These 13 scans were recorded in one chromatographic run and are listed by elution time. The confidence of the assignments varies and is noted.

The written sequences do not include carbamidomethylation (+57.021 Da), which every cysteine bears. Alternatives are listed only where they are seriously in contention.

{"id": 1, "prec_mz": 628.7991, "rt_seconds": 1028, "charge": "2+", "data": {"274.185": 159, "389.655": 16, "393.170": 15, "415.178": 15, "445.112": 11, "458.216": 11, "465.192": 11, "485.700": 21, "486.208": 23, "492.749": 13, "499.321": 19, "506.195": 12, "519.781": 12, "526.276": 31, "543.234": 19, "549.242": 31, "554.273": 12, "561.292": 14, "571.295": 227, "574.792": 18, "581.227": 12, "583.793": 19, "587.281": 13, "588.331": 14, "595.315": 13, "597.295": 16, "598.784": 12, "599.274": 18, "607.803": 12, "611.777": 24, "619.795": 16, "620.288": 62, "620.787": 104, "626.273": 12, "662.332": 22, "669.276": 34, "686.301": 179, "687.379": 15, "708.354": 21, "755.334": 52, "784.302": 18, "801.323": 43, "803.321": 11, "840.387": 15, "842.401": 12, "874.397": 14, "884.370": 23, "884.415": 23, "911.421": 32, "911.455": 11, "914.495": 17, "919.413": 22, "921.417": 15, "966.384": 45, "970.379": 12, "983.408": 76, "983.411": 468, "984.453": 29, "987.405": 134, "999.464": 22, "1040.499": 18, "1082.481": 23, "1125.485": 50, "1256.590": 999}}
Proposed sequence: LRWDHCDVR
Reliability: 99%
Elemental formula: C53H81N19O15S
Mass error: -3.5 ppm
Bonds covered: 6 of 8
Order not fixed by the main ion series: L1-R2, C6-D7
Explained peaks:
274.185	y2
458.216	internal-RWD
549.242	y4
554.273	b4-NH3
571.295	b4
619.795	precursor-H2O^2
620.288	precursor-NH3^2
669.276	y5-NH3
686.301	y5
708.354	b5
784.302	y6-NH3
801.323	y6
966.384	b7-NH3
970.379	y7-NH3
983.411	b7
987.405	y7
1082.481	b8
1125.485	y8-H2O
1256.590	precursor

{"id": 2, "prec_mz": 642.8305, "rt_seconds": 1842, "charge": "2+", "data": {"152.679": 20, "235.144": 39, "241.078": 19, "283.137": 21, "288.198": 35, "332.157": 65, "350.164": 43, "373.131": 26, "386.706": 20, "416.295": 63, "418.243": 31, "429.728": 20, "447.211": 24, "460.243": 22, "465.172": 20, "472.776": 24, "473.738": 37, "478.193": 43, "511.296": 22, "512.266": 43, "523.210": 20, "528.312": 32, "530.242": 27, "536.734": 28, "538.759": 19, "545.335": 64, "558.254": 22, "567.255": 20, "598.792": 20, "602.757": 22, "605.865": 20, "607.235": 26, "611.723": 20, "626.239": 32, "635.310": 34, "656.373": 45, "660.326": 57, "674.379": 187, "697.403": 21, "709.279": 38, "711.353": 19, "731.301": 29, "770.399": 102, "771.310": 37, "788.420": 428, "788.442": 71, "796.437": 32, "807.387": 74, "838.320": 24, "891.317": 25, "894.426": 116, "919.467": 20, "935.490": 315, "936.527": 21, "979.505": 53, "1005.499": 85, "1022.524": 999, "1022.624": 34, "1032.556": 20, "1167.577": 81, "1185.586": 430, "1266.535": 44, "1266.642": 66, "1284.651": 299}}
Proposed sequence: VYSFNEELRK
Reliability: 99%
Elemental formula: C58H89N15O18
Mass error: -3.5 ppm
Bonds covered: 7 of 9
Order not fixed by the main ion series: L8-K10
Explained peaks:
235.144	a2
332.157	b3-H2O
350.164	b3
373.131	internal-NEE
416.295	y3
478.193	internal-SFNE
528.312	y4-NH3
545.335	y4
656.373	y5-H2O
674.379	y5
788.420	y6
935.490	y7
1005.499	y8-NH3
1022.524	y8
1167.577	y9-H2O
1185.586	y9
1284.651	precursor

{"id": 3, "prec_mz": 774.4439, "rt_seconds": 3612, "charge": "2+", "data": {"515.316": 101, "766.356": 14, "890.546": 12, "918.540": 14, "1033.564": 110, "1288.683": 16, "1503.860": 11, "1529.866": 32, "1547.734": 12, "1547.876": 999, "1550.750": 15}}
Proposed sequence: RTVTLTFVDPTGIK
Reliability: 60%
Explained peaks:
515.316	y5
890.546	a8
918.540	b8
1033.564	b9
1288.683	b12
1547.876	precursor

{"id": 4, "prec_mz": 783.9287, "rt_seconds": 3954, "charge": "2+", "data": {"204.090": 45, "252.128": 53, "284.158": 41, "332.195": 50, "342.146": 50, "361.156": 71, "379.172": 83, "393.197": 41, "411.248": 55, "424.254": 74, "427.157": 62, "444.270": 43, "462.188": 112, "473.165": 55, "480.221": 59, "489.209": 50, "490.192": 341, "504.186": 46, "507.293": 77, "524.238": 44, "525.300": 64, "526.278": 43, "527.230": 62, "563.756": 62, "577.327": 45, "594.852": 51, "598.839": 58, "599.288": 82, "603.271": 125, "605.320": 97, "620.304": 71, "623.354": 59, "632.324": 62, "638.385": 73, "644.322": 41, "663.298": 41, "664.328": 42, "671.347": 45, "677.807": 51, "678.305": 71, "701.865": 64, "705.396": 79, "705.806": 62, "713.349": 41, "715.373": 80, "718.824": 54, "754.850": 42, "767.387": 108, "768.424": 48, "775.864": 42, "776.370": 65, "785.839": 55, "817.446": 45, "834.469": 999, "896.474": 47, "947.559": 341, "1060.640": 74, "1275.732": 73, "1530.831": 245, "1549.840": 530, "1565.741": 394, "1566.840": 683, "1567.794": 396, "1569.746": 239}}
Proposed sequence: QYSQILPGASVIYK
Reliability: 90%
Elemental formula: C73H115N17O21
Mass error: -1.6 ppm
Bonds covered: 5 of 13
Order not fixed by the main ion series: Q1-Y2, P7-K14
Explained peaks:
489.209	b4-H2O
490.192	b4-NH3
525.300	internal-PGASVI
594.852	y11^2
603.271	b5-NH3
620.304	b5
715.373	b6-H2O
817.446	y8-NH3
834.469	y8
947.559	y9
1060.640	y10
1275.732	y12

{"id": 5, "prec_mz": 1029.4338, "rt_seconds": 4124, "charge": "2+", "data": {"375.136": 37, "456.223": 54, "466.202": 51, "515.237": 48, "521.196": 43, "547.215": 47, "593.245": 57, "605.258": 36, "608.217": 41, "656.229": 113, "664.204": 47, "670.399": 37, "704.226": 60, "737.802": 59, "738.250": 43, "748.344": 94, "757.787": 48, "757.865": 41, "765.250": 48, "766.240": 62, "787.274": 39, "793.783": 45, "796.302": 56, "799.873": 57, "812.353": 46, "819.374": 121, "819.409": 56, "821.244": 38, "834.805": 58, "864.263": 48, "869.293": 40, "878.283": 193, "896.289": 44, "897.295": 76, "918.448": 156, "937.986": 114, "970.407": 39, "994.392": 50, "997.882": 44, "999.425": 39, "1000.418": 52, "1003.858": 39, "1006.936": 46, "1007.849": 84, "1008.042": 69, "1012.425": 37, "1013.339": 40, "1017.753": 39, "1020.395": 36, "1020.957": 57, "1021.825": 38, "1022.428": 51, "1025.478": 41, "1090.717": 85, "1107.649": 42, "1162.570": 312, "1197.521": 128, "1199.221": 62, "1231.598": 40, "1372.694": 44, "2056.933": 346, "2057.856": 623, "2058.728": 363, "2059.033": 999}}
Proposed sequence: ENEMCTMPFVAGVGACER
Reliability: 90%
Elemental formula: C83H132N24O29S4
Mass error: +2.7 ppm
Bonds covered: 6 of 17
Order not fixed by the main ion series: E1-C5, P8-F9, G12-R18
Explained peaks:
664.204	b5
748.344	y7
765.250	b6
819.374	y8
878.283	b7-H2O
896.289	b7
918.448	y9
1162.570	y11
2057.856	precursor

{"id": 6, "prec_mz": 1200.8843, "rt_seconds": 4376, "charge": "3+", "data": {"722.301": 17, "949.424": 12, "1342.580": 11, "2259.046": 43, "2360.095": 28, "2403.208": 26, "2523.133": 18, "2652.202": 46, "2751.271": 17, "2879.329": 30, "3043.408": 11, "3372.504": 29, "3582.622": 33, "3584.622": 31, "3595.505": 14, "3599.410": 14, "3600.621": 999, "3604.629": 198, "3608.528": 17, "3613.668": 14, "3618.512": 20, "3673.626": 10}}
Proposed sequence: DLGDGTYQVEYTPYEEGTHNVEVTYDNAPVPK
Reliability: 60%
Explained peaks:
722.301	b7
949.424	b9
1342.580	b12
2259.046	y20
2360.095	y21
2652.202	y23
2751.271	y24
2879.329	y25
3372.504	y30
3600.621	precursor

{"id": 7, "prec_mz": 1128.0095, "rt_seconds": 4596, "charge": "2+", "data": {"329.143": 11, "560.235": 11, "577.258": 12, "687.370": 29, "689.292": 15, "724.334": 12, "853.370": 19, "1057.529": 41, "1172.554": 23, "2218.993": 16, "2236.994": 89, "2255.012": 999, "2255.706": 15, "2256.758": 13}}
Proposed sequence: QAEFTFETEDPSWSQDPLK
Reliability: 90%
Elemental formula: C101H143N23O36
Mass error: -1.0 ppm
Bonds covered: 7 of 18
Order not fixed by the main ion series: Q1-E3, F4-T5, T8-E9, P11-W13, S14-K19
Explained peaks:
329.143	b3
560.235	b5-NH3
577.258	b5
687.370	y6
724.334	b6
853.370	b7
1057.529	y9
1172.554	y10
2255.012	precursor

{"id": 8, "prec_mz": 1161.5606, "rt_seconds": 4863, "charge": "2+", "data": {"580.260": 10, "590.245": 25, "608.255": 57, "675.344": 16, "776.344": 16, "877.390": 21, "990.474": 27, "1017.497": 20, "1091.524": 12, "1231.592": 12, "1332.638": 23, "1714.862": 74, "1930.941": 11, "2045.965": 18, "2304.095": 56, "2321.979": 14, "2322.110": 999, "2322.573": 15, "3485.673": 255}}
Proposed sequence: LYDSEPATLTDVNDINEWVK
Reliability: 90%
Elemental formula: C103H156N24O37
Mass error: +0.1 ppm
Bonds covered: 9 of 19
Order not fixed by the main ion series: L1-Y2, S4-E5, P6-A7, D11-V12, N13-I15, N16-K20
Explained peaks:
580.260	a5
590.245	b5-H2O
608.255	b5
675.344	y5
776.344	b7
877.390	b8
990.474	b9
1017.497	y8
1091.524	b10
1231.592	y10
1332.638	y11
1714.862	y15
1930.941	y17
2045.965	y18
2322.110	precursor

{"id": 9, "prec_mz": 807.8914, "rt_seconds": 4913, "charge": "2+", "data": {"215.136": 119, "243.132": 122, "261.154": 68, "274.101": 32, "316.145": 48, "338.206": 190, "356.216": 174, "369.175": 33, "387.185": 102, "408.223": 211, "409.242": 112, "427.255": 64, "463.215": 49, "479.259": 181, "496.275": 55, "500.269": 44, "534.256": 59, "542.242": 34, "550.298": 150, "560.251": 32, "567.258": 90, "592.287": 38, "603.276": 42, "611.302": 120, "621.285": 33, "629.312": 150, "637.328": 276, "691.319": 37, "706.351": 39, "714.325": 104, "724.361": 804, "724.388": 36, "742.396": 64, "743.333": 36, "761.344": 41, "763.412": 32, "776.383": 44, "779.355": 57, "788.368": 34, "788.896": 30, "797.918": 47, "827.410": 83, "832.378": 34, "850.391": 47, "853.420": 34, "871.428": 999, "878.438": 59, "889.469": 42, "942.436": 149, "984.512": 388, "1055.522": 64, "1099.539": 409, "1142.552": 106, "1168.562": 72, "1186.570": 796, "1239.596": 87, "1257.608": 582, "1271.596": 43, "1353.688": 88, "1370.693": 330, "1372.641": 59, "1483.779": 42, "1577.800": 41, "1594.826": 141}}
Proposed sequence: LETESLDLFSM[Oxidation]WK
Reliability: 90%
Elemental formula: C73H111N15O24S
Mass error: +2.2 ppm
Bonds covered: 8 of 12
Order not fixed by the main ion series: L1-E2, S10-K13
Explained peaks:
215.136	a2
243.132	b2
542.242	b5-H2O
560.251	b5
567.258	y4
714.325	y5
763.412	y6-CH4SO
788.368	b7
827.410	y6
878.438	y7-CH4SO
942.436	y7
1055.522	y8
1142.552	y9
1271.596	y10
1372.641	y11

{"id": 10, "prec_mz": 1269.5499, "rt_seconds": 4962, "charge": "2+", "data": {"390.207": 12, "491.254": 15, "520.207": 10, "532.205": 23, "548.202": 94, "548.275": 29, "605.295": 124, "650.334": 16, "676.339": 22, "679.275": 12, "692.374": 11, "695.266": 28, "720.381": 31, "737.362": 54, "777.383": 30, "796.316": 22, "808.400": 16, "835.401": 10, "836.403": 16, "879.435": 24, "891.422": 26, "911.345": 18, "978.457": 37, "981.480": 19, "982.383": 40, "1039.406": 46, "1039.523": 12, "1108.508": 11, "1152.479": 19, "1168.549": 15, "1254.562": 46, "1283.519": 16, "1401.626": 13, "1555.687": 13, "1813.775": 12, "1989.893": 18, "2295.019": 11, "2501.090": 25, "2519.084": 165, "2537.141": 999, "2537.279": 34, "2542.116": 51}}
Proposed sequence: DNM[Oxidation]GVFTDAGLM[Oxidation]FESNTAGGTNTR
Reliability: 90%
Elemental formula: C103H160N30O41S2
Mass error: +2.1 ppm
Bonds covered: 9 of 23
Order not fixed by the main ion series: D1-M12, F13-E14, N22-R24
Explained peaks:
390.207	y3
491.254	y4
548.275	y5
605.295	y6
676.339	y7
777.383	y8
891.422	y9
978.457	y10
1254.562	y12

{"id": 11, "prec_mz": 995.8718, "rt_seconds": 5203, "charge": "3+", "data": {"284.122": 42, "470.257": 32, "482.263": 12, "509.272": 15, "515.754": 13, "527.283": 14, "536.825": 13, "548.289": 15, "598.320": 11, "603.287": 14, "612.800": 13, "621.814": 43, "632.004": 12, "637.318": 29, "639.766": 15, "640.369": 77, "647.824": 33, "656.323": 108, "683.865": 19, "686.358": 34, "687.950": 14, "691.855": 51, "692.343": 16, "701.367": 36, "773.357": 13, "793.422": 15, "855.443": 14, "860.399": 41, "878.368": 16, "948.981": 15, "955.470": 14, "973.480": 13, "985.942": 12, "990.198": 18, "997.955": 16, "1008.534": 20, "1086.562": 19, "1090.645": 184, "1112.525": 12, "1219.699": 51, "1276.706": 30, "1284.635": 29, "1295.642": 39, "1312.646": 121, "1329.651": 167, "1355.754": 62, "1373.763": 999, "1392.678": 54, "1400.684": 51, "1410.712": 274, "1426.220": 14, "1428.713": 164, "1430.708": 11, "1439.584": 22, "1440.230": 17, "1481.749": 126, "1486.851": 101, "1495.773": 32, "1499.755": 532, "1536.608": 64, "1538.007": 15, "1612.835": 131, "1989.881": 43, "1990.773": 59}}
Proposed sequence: EVQLGLKEESESVALPGEPATLTFTVLK
Reliability: 90%
Elemental formula: C134H221N31O45
Mass error: -0.7 ppm
Bonds covered: 11 of 27
Order not fixed by the main ion series: E1-L4, K7-E11, P19-K28
Explained peaks:
284.122	internal-PGE
470.257	b4
509.272	b5-H2O
527.283	b5
536.825	y10-H2O^2
548.289	b10-H2O^2
612.800	b11-H2O^2
621.814	b11^2
640.369	b6
656.323	b12-H2O^2
855.443	b16^2
990.198	precursor-NH3^3
1008.534	b9-H2O
1090.645	y10
1219.699	y11
1276.706	y12
1312.646	b12-NH3
1329.651	b12
1355.754	y13-H2O
1373.763	y13
1410.712	b13-H2O
1428.713	b13
1481.749	b14-H2O
1486.851	y14
1499.755	b14
1612.835	b15

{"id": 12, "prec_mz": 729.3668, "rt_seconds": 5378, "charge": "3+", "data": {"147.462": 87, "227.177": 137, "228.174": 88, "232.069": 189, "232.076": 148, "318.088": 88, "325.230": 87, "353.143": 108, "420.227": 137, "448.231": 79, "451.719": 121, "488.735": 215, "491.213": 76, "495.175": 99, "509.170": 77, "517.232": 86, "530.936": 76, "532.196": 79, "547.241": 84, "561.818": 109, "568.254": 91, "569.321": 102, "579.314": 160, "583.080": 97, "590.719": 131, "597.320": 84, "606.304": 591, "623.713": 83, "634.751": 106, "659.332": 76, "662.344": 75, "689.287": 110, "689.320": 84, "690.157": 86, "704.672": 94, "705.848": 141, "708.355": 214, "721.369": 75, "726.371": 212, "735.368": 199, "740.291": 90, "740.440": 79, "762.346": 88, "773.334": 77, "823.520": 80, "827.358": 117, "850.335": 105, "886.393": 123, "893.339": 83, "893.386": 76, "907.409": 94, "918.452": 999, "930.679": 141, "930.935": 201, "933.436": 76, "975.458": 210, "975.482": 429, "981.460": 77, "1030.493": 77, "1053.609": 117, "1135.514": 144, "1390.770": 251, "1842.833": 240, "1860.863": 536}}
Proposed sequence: LLVPLLDGTECGPSQWCLK
Reliability: 90%
Elemental formula: C97H156N24O29S2
Mass error: -5.7 ppm
Bonds covered: 7 of 18
Order not fixed by the main ion series: P4-E10, P13-Q15, C17-K19
Explained peaks:
227.177	b2
420.227	y3
568.254	y9^2
606.304	y4
918.452	y7
930.935	y16^2
975.482	y8
1135.514	y9
1842.833	y16-H2O
1860.863	y16

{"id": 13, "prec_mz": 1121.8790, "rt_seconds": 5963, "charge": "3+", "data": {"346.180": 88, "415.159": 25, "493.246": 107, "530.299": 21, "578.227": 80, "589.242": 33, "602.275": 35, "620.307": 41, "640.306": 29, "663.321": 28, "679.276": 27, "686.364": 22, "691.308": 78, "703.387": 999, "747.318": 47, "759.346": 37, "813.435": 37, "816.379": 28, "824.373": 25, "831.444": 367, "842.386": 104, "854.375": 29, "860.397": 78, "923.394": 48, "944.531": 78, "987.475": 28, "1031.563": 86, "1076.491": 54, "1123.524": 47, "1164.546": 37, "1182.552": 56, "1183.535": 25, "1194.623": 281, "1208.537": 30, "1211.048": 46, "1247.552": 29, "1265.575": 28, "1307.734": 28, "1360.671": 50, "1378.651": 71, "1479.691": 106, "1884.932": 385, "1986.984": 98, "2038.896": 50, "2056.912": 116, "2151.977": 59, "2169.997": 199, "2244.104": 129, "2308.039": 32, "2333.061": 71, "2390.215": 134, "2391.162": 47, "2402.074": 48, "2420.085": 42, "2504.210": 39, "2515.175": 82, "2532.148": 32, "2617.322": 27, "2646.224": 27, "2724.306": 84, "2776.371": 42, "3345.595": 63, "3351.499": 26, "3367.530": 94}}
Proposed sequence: DVTSGEGTINFSGLTPGMEYIYSLQPLFNGR
Reliability: 99%
Elemental formula: C150H227N37O49S
Mass error: +0.7 ppm
Bonds covered: 16 of 30
Order not fixed by the main ion series: D1-E6, G7-T8, F11-S12, P16-Y20, P26-L27, N29-R31
Explained peaks:
346.180	y3
493.246	y4
578.227	internal-PGMEY
589.242	b6
686.364	y6-NH3
691.308	internal-PGMEYI
703.387	y6
747.318	b8
831.444	y7
842.386	b9-H2O
860.397	b9
944.531	y8
1031.563	y9
1194.623	y10
1208.537	b12
1247.552	b13-H2O
1265.575	b13
1378.651	b14
1479.691	b15
1884.932	y16
2038.896	b20-H2O
2056.912	b20
2151.977	b21-H2O
2169.997	b21
2333.061	b22
2390.215	y21
2402.074	b23-H2O
2420.085	b23
2504.210	y22
2515.175	b24-H2O
2617.322	y23

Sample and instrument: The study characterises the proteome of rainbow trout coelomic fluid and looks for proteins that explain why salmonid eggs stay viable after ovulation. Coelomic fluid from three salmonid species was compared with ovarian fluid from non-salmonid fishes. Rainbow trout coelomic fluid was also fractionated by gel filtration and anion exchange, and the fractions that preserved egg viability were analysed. Proteins were subjected to digestion with trypsin. Analysis was carried out on timsTOF Pro.